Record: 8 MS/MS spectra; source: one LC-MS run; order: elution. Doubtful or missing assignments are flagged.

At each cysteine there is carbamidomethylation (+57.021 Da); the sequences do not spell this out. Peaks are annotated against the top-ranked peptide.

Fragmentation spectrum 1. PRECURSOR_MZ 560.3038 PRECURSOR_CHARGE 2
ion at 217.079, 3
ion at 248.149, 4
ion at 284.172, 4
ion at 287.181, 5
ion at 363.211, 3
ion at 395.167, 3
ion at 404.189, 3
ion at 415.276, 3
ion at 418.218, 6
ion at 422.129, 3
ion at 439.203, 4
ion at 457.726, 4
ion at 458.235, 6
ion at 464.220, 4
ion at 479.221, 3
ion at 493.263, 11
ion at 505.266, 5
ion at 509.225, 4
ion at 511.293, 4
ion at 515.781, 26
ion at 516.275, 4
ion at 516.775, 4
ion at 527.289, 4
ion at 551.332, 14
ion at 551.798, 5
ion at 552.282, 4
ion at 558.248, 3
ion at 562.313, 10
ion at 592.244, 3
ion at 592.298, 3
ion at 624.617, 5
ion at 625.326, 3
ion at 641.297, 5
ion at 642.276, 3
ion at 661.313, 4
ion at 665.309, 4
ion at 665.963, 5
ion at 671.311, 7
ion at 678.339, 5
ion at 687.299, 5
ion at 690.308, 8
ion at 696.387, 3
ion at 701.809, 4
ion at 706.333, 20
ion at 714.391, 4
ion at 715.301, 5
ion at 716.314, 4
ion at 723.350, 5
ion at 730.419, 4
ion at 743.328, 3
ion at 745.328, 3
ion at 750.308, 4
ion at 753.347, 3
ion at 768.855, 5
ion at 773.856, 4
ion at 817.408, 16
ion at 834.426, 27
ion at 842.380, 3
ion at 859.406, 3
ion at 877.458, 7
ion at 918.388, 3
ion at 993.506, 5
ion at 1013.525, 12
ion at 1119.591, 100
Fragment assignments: 551.332: y5, 714.391: y6 +Y, 877.458: y7 +Y, 706.333: b5, 834.426: b6 +K, 515.781: b8 2+ +PV, 817.408: b6-NH3, 457.726: b7-NH3 2+, 1013.525: b8-NH3, 678.339: a5, 1119.591: precursor
Possible identities:
#1 KNYYHKPVA [0.99]
Share of listed intensity explained: 51% | Backbone bonds with an ion: 6 of 8 | Peptide ends: one end was not made by the enzyme

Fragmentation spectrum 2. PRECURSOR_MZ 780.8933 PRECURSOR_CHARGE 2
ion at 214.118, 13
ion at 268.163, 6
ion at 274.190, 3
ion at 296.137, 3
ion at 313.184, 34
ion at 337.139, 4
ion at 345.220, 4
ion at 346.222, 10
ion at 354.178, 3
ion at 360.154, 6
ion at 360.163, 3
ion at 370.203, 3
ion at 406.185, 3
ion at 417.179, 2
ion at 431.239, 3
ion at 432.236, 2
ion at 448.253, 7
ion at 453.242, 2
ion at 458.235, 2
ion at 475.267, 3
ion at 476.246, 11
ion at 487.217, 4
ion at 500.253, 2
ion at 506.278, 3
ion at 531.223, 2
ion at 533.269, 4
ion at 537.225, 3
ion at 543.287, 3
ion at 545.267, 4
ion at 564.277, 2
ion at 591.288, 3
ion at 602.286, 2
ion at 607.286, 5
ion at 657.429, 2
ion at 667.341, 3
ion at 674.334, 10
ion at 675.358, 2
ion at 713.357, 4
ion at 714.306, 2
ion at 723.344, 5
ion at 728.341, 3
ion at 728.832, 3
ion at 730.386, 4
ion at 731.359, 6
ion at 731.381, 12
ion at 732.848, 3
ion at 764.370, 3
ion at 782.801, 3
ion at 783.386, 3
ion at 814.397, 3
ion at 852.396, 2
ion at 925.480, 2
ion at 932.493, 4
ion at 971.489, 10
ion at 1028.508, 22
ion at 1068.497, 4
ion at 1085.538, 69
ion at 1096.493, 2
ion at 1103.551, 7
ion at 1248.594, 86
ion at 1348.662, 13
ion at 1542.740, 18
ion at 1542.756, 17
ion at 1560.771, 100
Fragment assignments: 274.190: y2 +VR, 345.220: y3 +A, 730.386: y7, 971.489: y10 +GT[Dehydrated]T, 1028.508: y11 +G, 1085.538: y12 +G, 1248.594: y13 +Y, 674.334: y14 2+ +V, 731.359: y15 2+ +N, 214.118: b2 +VN, 313.184: b3 +V, 476.246: b4 +Y, 533.269: b5 +G, 713.357: y7-NH3, 814.397: y8-NH3, 1068.497: y12-NH3, 458.235: b4-H2O, 448.253: a4, 1560.771: precursor
Possible identities:
#1 VNVYGGGT[Dehydrated]TGQAEAVR [0.55]
#2 VNVYGGGTT[Dehydrated]GQAEAVR [0.20]
Same sequence; the site is what is uncertain.

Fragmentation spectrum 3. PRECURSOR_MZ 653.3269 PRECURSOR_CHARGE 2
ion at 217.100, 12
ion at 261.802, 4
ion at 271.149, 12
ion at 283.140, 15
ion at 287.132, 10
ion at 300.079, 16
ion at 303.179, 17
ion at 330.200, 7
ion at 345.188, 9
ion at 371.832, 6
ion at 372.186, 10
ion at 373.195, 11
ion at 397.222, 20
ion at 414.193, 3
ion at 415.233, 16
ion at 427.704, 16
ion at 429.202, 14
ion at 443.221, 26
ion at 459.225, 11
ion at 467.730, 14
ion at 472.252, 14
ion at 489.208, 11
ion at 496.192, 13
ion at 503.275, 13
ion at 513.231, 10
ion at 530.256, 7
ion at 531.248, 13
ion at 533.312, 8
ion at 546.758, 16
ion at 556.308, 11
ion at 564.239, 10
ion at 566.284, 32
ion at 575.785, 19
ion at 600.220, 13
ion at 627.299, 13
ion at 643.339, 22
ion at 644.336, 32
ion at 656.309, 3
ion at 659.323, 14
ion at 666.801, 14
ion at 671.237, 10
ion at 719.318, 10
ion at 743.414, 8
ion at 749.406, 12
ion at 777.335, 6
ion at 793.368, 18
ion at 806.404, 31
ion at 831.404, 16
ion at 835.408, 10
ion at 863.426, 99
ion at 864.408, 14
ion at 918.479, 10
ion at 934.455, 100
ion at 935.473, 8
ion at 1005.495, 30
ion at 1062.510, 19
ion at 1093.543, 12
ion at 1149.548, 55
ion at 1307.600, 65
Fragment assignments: 459.225: y4, 530.256: y5 +A, 643.339: y6 +I, 806.404: y7 +Y, 863.426: y8 +G, 934.455: y9 +A, 467.730: y9 2+, 1005.495: y10 +A, 1062.510: y11 +G, 1149.548: y12 +S, 372.186: b5, 443.221: b6 +A, 513.231: y5-NH3, 566.284: y12-H2O 2+, 283.140: b4-H2O, 287.132: internal-SGAA
Possible identities:
#1 GVSGAAGYIADNT[Dehydrated]K [0.55]
#2 GVSGAAGYIAD[Dehydrated]NTK [0.30]
Same sequence; the site is what is uncertain.
Source protein: Susd and RagB outer membrane lipoprotein (SAMN05444388_10227, A0A1M5IBB6)

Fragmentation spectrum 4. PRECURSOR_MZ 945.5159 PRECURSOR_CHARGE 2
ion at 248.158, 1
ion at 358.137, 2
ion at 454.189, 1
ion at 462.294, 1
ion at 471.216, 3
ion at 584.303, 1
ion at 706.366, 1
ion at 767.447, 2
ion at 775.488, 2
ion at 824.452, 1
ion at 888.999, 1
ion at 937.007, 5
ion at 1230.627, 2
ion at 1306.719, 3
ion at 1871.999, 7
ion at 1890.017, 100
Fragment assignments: 248.158: y2 +TK, 462.294: y4 +LT, 775.488: y7 +LTV, 1306.719: y12, 824.452: y15 2+ +DLI, 358.137: b3 +NQD, 471.216: b4 +L, 584.303: b5 +I, 454.189: b4-NH3, 706.366: b13-NH3 2+, 937.007: precursor-NH3 2+, 1890.017: precursor
Possible identities:
#1 NQDLINSSKDLTVLTTK [0.90]
Share of listed intensity explained: 91% | Backbone bonds with an ion: 7 of 16 | Peptide ends: one end was not made by the enzyme

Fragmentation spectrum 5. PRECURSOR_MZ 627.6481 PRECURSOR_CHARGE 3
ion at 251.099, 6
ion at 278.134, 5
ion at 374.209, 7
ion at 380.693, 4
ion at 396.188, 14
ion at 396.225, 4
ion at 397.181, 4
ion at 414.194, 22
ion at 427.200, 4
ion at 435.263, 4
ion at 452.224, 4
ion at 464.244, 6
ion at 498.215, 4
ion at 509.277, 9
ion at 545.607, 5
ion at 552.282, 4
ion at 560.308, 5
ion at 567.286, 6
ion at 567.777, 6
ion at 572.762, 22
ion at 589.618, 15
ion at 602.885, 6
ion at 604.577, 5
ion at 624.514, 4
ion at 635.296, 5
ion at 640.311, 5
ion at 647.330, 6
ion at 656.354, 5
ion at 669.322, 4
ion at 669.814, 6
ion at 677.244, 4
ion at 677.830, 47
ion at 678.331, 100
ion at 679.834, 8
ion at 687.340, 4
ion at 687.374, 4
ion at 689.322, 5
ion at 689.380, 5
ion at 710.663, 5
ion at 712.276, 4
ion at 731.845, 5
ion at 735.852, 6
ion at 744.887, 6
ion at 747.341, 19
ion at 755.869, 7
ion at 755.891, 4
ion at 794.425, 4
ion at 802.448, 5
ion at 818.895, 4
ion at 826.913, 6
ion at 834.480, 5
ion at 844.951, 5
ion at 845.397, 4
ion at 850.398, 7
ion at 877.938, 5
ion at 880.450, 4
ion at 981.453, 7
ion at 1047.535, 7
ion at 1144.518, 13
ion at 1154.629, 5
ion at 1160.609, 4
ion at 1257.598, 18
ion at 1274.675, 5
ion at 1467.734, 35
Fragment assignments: 567.286: y5, 981.453: y8 +YNH, 1144.518: y9 +Y, 572.762: y9 2+, 1257.598: y10 +I, 677.830: y11 2+ +P, 1467.734: y12 +I, 826.913: y14 2+ +GQ, 414.194: b4, 669.322: y11-NH3 2+, 396.188: b4-H2O, 509.277: b5-H2O, 845.397: b15-NH3 2+, 374.209: internal-PIY, 396.225: internal-GQIP
Possible identities:
#1 EVGQIPIYYNHFSTGR [0.90]
Share of listed intensity explained: 38% | Backbone bonds with an ion: 7 of 15 | Source protein: Periplasmic beta-glucosidase (SAMN05444388_101366, A0A1M5GDM2)

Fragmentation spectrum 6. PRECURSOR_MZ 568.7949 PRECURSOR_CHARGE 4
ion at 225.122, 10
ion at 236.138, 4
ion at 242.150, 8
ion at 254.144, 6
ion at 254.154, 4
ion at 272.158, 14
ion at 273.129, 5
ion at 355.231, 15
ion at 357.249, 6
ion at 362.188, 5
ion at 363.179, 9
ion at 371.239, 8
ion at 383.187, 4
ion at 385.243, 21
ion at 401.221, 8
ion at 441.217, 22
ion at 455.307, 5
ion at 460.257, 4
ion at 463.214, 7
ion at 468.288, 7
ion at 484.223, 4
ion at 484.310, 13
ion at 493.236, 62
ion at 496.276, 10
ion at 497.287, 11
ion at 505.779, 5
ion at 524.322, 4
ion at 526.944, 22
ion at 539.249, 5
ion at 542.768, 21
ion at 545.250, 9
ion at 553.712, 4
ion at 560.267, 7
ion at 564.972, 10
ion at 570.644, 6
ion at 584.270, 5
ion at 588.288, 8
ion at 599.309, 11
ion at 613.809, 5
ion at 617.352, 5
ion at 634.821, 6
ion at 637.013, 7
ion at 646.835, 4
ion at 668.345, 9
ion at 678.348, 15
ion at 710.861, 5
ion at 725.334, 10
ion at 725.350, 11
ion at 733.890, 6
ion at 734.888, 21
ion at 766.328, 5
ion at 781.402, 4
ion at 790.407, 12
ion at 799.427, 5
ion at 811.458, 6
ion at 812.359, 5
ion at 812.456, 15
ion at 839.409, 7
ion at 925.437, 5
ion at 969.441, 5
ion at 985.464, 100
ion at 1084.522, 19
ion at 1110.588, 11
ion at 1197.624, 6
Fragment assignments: 617.352: y10 2+, 811.458: y13 2+ +PKY, 637.013: y16 3+ +ATD
Possible identities:
#1 AAGYATDPKYPDKLISYIER via the M+1 peak [0.35]

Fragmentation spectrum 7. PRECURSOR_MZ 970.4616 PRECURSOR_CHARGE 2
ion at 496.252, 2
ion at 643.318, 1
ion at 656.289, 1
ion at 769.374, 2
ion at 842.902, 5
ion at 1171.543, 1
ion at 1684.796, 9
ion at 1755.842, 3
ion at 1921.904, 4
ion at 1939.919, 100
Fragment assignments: 496.252: y4, 643.318: y5 +F, 1171.543: y10, 1684.796: y15, 842.902: y15 2+, 1755.842: y16 +A, 656.289: b7, 769.374: b8 +L, 1939.919: precursor
Possible identities:
#1 SPAPSTDLTNANQFAYSR [0.90]
Share of listed intensity explained: 97% | Backbone bonds with an ion: 6 of 17 | Peptide ends: one end was not made by the enzyme

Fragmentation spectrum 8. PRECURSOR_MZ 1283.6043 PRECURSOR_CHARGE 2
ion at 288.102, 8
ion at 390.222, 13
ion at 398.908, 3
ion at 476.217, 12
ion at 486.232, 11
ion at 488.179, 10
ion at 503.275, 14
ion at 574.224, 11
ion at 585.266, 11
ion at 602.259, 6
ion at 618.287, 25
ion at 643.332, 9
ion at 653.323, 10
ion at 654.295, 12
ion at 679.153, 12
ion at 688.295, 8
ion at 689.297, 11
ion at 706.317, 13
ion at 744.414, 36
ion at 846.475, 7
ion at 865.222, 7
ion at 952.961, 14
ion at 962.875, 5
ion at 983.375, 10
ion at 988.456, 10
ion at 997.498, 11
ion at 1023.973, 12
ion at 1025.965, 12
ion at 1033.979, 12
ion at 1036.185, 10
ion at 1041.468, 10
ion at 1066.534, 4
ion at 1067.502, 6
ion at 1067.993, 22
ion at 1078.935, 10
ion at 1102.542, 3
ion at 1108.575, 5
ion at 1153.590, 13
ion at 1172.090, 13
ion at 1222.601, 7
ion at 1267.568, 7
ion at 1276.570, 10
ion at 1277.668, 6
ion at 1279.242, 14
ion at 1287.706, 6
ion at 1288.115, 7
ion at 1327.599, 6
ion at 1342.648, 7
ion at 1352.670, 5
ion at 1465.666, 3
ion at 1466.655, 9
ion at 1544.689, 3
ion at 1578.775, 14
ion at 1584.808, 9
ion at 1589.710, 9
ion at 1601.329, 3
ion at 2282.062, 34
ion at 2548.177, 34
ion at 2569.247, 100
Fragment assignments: 503.275: y4, 744.414: y6 +IQ, 1465.666: y12, 1067.502: y18 2+, 618.287: b6, 988.456: b9 +SPW, 486.232: b5-H2O, 688.295: b7-NH3, 1327.599: b12-H2O
Possible identities:
#1 DGIFANSPWIDEN[Deamidated]FNTIQAWAR [0.45]
#2 DGIFANSPWIDENFN[Deamidated]TIQAWAR [0.30]
Same sequence; the site is what is uncertain.

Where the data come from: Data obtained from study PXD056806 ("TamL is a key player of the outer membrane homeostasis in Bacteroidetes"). Sample origin: Flavobacterium johnsoniae. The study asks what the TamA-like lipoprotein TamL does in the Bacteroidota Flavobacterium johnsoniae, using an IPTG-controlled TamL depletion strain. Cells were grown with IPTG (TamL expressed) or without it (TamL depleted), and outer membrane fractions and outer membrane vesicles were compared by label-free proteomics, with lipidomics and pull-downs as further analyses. Recorded for this sample: medium: CYE medium. Proteins were cut into peptides with trypsin. Measured on timsTOF Pro.